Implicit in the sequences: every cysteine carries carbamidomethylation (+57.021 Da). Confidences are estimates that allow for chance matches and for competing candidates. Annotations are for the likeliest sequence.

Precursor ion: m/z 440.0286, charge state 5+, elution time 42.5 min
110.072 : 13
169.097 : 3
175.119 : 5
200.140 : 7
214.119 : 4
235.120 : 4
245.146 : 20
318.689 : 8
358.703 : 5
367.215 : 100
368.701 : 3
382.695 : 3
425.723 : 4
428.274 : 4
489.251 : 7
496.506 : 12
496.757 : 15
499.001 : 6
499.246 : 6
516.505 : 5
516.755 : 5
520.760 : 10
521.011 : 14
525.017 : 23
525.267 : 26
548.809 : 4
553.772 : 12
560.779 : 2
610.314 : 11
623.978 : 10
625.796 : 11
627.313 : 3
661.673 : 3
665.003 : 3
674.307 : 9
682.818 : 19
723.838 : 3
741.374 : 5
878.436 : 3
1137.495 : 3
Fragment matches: y1 +R at 175.119; y3 +PR at 428.274; y5^2+ +HA at 318.689; y6^2+ +P at 367.215; y6^3+ at 245.146; y9^2+ +EED at 553.772; y15^3+ at 623.978; y16^3+ +L at 661.673; b2 +VN at 214.119; b8^2+ at 489.251; b10^2+ +LE at 610.314; y6-17^2+ at 358.703; b12-17^2+ at 723.838; int AP at 169.097; int PH at 235.120; H immonium at 110.072
Candidate: VNLERPMHLEEDPHAPRR
Confidence: 99%
Elemental formula: C93H150N32O28S | Calculated monoisotopic mass: 2195.1018 Da | Share of listed intensity explained: 52% | Cleavages seen: 9 of 17 | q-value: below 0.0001 | Residues the ladder does not order: V1-N2, E4-H8, E11-D12, H14-A15, P16-R17

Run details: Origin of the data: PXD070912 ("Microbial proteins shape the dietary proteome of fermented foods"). Sample conditions: material: tempeh; extract: SDS lysate, S-Trap tryptic peptides. The peptides result from digestion with trypsin. MS2 spectra: HCD, acquired on Orbitrap Exploris 480.